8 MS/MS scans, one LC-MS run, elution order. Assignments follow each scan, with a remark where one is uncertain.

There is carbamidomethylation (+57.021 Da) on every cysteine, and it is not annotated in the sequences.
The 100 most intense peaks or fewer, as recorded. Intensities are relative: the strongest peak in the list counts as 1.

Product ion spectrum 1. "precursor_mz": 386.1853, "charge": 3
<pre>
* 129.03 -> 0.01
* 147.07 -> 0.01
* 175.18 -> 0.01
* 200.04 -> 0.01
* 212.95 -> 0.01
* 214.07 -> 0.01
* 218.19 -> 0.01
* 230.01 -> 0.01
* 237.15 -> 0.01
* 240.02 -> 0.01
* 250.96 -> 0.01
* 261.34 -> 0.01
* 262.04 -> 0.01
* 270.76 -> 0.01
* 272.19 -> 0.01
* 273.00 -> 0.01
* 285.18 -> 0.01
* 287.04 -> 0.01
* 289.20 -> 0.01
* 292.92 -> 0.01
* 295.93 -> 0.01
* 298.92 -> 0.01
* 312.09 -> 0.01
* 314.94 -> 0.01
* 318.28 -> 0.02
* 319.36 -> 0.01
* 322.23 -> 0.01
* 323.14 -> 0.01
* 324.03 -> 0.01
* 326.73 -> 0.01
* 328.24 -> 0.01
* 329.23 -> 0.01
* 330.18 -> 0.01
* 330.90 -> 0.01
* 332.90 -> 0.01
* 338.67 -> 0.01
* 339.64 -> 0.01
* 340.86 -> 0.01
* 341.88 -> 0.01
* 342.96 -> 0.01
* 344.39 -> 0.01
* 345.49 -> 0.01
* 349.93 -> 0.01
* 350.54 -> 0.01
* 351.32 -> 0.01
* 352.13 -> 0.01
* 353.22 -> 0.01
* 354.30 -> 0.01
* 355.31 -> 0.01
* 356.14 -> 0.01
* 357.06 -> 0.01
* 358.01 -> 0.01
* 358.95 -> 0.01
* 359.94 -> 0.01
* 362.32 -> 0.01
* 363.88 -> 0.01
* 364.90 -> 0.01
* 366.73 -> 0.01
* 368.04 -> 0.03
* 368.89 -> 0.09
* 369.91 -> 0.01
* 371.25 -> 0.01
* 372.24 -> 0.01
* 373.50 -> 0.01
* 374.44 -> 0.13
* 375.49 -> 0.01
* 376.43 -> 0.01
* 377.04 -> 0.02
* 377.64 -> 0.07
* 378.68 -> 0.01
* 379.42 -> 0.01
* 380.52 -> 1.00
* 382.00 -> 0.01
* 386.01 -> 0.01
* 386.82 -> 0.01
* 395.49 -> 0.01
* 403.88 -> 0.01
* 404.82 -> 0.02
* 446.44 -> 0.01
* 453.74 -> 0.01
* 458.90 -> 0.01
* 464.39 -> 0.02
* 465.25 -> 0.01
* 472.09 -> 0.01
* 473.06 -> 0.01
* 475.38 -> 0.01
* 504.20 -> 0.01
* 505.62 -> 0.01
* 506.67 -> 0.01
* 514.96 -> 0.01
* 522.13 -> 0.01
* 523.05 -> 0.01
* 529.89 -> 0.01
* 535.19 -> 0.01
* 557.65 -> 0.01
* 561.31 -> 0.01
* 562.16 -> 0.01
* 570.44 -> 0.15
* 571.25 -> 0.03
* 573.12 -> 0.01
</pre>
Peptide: QTM(diox)EIHHTK
Match confidence: uncertain
Peaks accounted for:
precursor-H2O 3+ 380.52
b6-H2O 2+ 377.64
y3-NH3 368.04

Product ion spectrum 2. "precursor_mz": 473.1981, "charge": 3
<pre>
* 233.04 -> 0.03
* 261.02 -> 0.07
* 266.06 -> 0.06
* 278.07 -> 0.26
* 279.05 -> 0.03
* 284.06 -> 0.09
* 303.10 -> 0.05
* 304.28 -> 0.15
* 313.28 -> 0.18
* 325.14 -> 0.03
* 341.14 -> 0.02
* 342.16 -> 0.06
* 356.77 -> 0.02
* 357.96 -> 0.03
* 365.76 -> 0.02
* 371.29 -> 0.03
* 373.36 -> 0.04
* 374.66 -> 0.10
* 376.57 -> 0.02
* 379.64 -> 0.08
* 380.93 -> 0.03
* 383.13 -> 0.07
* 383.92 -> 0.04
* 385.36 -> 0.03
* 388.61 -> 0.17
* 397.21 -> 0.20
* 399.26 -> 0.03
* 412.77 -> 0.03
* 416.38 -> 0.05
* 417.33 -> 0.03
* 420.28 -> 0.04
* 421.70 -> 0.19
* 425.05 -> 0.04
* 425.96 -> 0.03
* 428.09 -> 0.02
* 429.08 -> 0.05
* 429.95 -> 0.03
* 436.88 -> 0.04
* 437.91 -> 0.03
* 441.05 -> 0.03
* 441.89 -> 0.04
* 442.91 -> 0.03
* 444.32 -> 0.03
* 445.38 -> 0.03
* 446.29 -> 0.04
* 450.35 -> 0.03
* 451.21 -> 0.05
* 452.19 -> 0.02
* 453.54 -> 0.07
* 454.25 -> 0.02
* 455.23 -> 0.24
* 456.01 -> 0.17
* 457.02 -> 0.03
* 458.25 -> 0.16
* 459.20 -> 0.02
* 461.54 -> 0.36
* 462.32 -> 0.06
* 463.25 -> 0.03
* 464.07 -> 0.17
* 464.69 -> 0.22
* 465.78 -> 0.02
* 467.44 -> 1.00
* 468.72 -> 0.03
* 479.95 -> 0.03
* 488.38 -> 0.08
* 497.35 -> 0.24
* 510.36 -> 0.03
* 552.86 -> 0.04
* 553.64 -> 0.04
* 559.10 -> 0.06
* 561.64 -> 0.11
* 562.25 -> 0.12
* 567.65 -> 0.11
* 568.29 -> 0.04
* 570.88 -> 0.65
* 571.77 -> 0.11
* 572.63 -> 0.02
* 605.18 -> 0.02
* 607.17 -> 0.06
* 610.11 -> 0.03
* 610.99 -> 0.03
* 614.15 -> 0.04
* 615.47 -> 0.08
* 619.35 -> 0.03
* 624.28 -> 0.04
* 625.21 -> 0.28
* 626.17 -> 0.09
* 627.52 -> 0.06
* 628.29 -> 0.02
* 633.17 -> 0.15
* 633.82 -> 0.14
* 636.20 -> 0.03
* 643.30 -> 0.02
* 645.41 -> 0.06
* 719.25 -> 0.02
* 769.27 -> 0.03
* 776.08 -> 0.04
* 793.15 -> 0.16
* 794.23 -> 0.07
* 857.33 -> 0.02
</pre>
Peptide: M(diox)NFSHGSPEDHK
Match confidence: probable
Elemental formula: C58H84N18O22S | Protein: Pyruvate kinase II (pykA, P21599) | Order not fixed by the main ion series: M1-N2, S4-H5, G6-S7, P8-D10, H11-K12
Peaks accounted for:
precursor-H2O 3+ 467.44
y10 2+ 570.88
y5 625.21
b2 278.07
y9 2+ 497.35
b7 2+ or a3 397.21
y5 2+ 313.28
b7 793.15
b10 2+ 567.65
y5 13C 626.17
y2 284.06
b7 13C 794.23
b3 425.05
y7 769.27

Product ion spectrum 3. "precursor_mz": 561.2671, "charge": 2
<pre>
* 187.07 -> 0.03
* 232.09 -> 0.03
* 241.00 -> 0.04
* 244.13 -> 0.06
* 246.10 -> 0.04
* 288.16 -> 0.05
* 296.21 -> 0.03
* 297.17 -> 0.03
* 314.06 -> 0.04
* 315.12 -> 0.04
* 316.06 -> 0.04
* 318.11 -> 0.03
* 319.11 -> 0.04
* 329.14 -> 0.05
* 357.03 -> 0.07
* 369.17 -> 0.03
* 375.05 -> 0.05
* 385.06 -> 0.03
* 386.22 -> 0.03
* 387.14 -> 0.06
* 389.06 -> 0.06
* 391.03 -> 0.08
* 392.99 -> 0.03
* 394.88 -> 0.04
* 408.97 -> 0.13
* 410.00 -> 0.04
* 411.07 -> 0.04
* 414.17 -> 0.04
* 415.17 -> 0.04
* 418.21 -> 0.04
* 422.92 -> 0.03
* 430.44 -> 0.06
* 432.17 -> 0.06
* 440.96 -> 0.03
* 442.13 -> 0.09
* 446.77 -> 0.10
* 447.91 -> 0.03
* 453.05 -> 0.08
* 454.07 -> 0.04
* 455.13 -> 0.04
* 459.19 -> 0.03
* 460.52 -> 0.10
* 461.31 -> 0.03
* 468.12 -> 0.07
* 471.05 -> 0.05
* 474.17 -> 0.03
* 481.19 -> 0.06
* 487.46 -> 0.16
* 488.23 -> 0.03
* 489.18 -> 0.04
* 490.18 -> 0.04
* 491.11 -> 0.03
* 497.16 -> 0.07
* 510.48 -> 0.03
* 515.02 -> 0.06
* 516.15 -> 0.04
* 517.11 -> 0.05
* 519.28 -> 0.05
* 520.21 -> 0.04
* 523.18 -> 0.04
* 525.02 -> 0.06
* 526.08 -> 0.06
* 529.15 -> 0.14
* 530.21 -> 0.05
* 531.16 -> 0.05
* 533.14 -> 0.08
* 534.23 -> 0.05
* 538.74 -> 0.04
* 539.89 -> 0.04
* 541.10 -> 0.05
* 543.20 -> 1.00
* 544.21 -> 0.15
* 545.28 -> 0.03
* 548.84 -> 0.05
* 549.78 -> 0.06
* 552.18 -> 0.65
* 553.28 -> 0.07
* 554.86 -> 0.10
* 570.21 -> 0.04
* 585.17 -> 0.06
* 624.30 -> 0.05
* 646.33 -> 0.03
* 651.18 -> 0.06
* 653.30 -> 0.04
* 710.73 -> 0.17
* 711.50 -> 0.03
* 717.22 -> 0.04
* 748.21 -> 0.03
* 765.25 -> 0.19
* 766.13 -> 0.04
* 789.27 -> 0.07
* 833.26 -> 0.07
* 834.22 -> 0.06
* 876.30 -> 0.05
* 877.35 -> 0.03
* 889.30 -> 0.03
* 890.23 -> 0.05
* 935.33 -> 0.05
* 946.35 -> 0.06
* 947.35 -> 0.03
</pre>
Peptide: DAGLNVVM(diox)DR
Match confidence: probable
Elemental formula: C44H76N14O18S | Protein: Uncharacterized protein YccU (yccU, P75874) | Order not fixed by the main ion series: D1-A2, V7-R10
Peaks accounted for:
y6 765.25
b4 357.03
b3 244.13
a4 329.14
b5 471.05
y8 935.33
y6 13C 766.13
b6 570.21
b2 187.07

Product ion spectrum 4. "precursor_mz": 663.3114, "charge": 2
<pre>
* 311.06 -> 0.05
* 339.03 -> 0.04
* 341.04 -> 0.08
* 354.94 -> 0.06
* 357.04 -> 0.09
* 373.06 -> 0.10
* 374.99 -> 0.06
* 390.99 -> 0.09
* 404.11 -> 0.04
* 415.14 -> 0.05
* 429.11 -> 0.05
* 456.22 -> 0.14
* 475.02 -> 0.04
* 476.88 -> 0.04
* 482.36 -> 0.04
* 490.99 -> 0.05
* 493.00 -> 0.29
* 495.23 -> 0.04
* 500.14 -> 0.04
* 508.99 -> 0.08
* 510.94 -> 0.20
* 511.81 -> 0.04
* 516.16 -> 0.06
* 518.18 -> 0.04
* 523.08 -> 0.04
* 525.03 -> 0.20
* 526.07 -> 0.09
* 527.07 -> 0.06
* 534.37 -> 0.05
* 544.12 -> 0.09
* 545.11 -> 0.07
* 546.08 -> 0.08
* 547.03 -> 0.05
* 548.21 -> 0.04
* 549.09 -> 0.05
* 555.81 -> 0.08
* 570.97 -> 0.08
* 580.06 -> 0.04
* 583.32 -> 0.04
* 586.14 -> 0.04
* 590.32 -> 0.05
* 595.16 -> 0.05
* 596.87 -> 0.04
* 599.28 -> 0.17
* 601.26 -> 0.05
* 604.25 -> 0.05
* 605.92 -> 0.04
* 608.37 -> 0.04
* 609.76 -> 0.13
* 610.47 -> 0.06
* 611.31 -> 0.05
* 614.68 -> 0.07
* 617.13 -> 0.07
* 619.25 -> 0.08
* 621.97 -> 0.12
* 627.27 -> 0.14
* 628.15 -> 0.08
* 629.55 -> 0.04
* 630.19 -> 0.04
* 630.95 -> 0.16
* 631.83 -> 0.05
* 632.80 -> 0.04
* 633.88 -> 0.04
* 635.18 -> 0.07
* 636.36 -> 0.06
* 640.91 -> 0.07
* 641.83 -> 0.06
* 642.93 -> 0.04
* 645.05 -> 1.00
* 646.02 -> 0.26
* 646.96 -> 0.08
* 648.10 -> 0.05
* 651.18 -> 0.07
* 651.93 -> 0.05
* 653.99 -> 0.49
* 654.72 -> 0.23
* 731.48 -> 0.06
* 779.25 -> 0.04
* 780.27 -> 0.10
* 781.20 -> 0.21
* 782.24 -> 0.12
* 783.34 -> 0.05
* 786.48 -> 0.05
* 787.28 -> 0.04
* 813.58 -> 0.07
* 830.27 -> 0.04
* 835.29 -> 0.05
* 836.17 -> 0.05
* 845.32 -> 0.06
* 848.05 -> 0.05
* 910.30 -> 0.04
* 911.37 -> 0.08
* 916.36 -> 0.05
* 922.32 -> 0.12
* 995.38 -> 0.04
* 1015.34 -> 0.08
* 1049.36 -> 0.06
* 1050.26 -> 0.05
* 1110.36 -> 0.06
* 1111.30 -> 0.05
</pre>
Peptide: FM(diox)VANNAELER
Match confidence: uncertain
Peaks accounted for:
precursor-H2O 2+ 653.99
y5-H2O 599.28
b7 780.27
y9 1015.34
y7 845.32
y8 916.36
b2 311.06
b5 595.16

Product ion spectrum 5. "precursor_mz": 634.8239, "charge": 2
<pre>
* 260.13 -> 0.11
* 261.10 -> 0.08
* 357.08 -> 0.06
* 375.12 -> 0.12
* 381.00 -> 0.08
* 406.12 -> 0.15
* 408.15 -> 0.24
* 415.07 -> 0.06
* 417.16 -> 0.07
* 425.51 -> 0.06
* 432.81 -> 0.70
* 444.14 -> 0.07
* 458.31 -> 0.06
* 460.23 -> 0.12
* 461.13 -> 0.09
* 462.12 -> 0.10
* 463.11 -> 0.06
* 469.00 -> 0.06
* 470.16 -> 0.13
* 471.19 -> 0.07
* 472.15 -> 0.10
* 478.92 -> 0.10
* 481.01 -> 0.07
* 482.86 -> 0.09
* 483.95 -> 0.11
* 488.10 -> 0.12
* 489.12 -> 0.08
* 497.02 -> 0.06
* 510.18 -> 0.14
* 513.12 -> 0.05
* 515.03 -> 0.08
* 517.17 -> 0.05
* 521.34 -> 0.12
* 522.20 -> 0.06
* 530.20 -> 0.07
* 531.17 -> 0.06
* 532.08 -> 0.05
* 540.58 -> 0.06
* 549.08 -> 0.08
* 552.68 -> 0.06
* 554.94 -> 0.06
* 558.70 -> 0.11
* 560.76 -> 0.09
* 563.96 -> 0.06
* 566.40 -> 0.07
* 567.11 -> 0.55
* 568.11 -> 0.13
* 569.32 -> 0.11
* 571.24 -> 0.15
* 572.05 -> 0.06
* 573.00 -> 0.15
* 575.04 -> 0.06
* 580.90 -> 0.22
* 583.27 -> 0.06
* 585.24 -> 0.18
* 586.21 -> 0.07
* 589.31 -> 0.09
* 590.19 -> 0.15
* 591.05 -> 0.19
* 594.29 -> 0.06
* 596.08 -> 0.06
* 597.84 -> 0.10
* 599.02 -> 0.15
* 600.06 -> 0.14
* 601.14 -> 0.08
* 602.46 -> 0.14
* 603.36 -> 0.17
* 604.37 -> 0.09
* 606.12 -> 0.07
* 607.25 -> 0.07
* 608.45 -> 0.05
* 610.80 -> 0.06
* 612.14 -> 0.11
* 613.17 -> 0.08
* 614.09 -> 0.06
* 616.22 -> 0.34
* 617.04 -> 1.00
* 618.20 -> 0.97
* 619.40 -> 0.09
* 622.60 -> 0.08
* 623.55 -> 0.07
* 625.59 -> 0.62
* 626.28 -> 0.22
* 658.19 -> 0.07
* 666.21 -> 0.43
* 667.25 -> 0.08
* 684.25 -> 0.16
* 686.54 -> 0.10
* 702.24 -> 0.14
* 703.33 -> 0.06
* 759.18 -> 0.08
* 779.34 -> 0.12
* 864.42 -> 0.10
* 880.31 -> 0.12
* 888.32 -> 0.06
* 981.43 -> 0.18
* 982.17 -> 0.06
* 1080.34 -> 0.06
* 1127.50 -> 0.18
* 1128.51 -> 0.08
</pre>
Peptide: STVTTLVGEM(diox)AK
Match confidence: probable
Elemental formula: C52H93N13O21S | Protein: UDP-N-acetylmuramoylalanine--D-glutamate ligase (murD, Q8X9Y9) | Order not fixed by the main ion series: S1-V3, M10-K12
Peaks accounted for:
precursor-H2O 2+ 625.59
y5 567.11
y6 666.21
y9 981.43
b6-H2O 585.24
b6 603.36
b7-H2O 684.25
y4 510.18
b7 702.24
y5 13C 568.11
y8 880.31
y7 779.34
a3 260.13
b5-H2O 472.15
a5 462.12
b6 13C 604.37
y6 13C 667.25
y5-H2O 549.08
b6-H2O 13C 586.21
b9 888.32
b7 13C 703.33

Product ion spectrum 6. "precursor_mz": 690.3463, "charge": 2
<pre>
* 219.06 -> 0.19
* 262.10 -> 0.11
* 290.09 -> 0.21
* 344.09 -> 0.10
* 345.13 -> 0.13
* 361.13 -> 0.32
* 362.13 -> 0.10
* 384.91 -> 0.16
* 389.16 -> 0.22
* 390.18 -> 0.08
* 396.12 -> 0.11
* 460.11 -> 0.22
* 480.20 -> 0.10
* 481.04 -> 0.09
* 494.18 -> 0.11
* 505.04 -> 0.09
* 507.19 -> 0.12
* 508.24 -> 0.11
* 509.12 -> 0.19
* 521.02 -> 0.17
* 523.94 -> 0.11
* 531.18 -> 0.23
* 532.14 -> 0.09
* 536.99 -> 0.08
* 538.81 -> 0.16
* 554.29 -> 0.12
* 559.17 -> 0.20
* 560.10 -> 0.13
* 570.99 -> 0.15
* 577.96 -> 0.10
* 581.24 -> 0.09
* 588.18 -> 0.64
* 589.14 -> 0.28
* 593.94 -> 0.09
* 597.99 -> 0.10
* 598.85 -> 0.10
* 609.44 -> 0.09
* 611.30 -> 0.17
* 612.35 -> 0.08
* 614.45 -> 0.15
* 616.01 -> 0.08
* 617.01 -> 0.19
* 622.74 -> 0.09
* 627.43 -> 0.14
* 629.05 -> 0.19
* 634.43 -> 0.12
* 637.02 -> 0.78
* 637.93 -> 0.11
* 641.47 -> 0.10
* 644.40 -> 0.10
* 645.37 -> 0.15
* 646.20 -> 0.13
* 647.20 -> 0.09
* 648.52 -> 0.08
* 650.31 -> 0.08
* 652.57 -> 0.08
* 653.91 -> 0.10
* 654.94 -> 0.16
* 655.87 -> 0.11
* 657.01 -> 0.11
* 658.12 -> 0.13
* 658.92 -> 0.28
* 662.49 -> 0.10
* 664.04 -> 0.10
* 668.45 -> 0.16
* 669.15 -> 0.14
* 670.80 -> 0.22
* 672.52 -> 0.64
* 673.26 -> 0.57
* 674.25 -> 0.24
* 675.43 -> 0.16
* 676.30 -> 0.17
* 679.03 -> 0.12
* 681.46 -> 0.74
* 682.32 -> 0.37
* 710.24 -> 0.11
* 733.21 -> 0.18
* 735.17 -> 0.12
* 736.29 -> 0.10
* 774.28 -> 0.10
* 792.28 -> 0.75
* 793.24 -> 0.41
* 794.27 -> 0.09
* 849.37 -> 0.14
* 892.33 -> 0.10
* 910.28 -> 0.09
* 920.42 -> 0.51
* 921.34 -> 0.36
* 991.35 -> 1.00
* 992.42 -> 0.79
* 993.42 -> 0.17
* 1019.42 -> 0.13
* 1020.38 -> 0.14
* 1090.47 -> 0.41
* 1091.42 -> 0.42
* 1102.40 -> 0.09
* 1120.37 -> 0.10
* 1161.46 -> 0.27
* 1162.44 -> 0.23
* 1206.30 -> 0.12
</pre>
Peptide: M(ox)AAVAQGFGGIWR
Match confidence: secure
Elemental formula: C62H94N18O16S | Protein: Putative NAD(P)H nitroreductase YdjA (ydjA, P0ACY2) | Order not fixed by the main ion series: M1-A2, G7-G9, G10-I11, W12-R13
Peaks accounted for:
y9 991.35
y9 13C 992.42
y7 792.28
precursor-H2O 2+ 681.46
y5 or b6 588.18
y8 920.42
y10 1090.47
y7 13C 793.24
y8 13C 921.34
y2 361.13
y11 1161.46
y4 531.18
y11 13C 1162.44
b4 389.16
b5 460.11
b3 290.09
b2 219.06
b9 849.37
b11 1019.42
a3 262.10
b8-H2O 774.28
y2 13C 362.13
y2-NH3 344.09
y4 13C 532.14
y11 2+ 581.24

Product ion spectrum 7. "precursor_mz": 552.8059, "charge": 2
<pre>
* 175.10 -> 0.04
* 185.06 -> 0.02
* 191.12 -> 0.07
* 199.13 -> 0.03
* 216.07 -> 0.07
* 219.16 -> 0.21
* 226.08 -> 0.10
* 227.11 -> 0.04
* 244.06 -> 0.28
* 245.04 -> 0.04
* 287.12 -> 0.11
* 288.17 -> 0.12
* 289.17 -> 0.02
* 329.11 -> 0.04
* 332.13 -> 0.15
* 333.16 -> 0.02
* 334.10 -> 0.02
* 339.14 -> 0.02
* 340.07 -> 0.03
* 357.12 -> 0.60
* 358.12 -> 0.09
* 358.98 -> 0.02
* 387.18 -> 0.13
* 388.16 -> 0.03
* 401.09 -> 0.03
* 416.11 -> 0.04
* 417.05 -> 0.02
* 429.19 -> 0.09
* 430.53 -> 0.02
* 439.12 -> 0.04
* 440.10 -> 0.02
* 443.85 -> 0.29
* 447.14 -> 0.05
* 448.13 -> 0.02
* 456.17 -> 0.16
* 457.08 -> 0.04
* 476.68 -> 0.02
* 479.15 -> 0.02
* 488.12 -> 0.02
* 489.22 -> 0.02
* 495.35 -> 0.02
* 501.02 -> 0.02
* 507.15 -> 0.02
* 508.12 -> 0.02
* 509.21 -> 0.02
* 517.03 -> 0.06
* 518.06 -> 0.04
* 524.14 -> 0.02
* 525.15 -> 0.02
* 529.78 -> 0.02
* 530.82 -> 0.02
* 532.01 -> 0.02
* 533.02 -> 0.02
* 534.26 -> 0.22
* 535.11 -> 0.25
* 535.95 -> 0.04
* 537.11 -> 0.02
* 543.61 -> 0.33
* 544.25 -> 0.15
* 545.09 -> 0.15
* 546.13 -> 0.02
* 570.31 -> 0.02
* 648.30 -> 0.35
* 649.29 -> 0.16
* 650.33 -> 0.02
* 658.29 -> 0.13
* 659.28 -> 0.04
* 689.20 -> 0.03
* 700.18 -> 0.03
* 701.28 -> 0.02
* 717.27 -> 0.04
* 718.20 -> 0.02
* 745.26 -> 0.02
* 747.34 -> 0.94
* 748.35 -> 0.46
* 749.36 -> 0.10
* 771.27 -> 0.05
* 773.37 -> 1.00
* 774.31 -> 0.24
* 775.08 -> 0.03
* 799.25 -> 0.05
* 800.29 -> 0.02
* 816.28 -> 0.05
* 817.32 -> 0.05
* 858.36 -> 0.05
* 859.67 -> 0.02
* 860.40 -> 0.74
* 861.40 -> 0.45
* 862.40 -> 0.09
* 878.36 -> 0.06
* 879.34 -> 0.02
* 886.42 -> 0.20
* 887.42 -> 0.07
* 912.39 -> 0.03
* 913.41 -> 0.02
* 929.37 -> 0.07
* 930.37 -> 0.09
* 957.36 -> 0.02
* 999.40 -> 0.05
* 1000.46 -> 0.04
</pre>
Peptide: NEIVN(deam)FVLR
Match confidence: favoured
Could also be: N(deam)EIVNFVLR - outside chance
Peaks accounted for under the best match:
b3 357.12
y6 748.35
y7 861.40
precursor-H2O 2+ 543.61
b2 244.06
y4 534.26
y5 649.29
b4 456.17
y3 387.18
y2 288.17
b2-H2O 226.08
y6 13C 749.36
b3 13C 358.12
y7 13C 862.40
b8 930.37
a2 216.07
b7-H2O 799.25
b4 13C 457.08
y1 175.10
a3 329.11
b4-NH3 439.12
y3 13C 388.16
b8-H2O 912.39
b3-NH3 340.07
b6-H2O 700.18
b3-H2O 339.14
y5 13C 650.33

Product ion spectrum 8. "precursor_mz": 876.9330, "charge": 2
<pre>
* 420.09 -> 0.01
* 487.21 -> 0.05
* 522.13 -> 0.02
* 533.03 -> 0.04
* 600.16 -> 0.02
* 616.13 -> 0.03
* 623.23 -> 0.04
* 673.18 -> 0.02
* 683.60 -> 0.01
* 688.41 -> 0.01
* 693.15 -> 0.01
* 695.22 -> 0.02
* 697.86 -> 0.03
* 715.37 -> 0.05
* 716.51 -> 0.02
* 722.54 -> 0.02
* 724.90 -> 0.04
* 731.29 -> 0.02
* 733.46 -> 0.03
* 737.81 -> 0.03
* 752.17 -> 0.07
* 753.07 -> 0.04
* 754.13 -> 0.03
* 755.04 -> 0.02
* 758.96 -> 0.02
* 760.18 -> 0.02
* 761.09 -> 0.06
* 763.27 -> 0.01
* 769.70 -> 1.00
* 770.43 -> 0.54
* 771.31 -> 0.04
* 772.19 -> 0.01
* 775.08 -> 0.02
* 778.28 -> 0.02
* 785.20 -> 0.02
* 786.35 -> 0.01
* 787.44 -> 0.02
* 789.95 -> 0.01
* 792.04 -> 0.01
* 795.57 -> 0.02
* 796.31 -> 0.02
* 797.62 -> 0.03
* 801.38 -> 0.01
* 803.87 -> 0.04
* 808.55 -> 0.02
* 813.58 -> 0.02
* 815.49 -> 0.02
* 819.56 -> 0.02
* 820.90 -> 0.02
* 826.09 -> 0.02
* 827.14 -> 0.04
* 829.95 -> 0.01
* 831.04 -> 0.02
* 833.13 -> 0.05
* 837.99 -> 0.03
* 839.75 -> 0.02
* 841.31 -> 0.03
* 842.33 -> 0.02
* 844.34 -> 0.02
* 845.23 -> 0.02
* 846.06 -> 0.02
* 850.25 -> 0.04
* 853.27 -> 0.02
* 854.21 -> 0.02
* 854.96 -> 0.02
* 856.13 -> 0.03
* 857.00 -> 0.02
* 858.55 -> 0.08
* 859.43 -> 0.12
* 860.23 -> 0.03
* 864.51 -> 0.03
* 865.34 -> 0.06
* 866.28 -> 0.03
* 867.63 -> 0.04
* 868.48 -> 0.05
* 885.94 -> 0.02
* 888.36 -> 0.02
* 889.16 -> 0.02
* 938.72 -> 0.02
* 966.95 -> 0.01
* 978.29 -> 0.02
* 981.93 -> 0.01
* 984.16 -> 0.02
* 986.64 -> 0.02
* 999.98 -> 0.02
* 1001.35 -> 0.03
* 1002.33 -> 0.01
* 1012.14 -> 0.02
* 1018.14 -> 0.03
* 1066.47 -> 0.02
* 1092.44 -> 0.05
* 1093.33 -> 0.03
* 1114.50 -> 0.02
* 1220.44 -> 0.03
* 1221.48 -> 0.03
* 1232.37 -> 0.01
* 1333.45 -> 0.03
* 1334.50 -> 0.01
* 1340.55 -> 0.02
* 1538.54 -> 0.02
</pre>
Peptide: M(diox)QQLQNIIETAFER
Match confidence: uncertain
Peaks accounted for:
y6 752.17
y7 865.34
y9 1092.44
y5 623.23
y6 13C 753.07
b4 533.03
y7 13C 866.28
y9 13C 1093.33
b8 1001.35
y10 1220.44
b8 13C 1002.33

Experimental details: Source species: Escherichia coli. The study asks how formylation or acetylation of initiator methionines affects their oxidation and their enzymatic reduction by methionine sulfoxide reductases. These two runs appear to be in vitro assays of a formylated MobB N-terminal substrate reduced by MsrA or by MsrB. Experimental condition: method: C18 nanoLC, Orbitrap Fusion Lumos, positive mode, DDA CID. Digested with trypsin. Which fragmentation method? CID. Fragment masses are of low resolution, good to about 0.5 m/z.